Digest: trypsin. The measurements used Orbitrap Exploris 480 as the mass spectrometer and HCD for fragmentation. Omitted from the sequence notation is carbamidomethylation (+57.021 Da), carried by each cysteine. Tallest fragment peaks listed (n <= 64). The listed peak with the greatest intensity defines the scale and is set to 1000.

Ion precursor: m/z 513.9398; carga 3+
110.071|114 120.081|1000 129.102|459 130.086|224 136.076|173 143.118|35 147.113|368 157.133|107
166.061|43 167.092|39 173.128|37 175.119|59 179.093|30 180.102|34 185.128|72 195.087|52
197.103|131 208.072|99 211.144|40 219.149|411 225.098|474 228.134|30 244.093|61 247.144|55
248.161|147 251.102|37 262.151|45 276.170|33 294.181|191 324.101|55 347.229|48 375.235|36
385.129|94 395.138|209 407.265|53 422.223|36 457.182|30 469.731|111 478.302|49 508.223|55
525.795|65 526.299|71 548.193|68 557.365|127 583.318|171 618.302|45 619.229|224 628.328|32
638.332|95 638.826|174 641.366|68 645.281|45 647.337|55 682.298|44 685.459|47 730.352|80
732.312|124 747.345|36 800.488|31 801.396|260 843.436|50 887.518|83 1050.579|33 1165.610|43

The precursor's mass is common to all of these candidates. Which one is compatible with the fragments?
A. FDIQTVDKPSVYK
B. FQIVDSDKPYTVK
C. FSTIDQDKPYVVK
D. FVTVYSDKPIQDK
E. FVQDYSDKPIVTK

Choose E, FVQDYSDKPIVTK.

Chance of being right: 99%
Matched peaks: 120.081 (immonium F) | 129.102 (y1-H2O+) | 130.086 (y1-NH3+) | 136.076 (immonium Y) | 147.113 (y1+) | 211.144 (int PI) | 219.149 (a2+) | 228.134 (int VQ) | 244.093 (int QD) | 247.144 (b2+) | 248.161 (y2+) | 251.102 (int YS) | 347.229 (y3+) | 525.795 (y9++) | 526.299 (y9++ iso1) | 557.365 (y5+) | 638.332 (y11-H2O++) | 638.826 (y11-NH3++) | 647.337 (y11++) | 685.459 (y6+) | 800.488 (y7+) | 887.518 (y8+) | 1050.579 (y9+) | 1165.610 (y10+)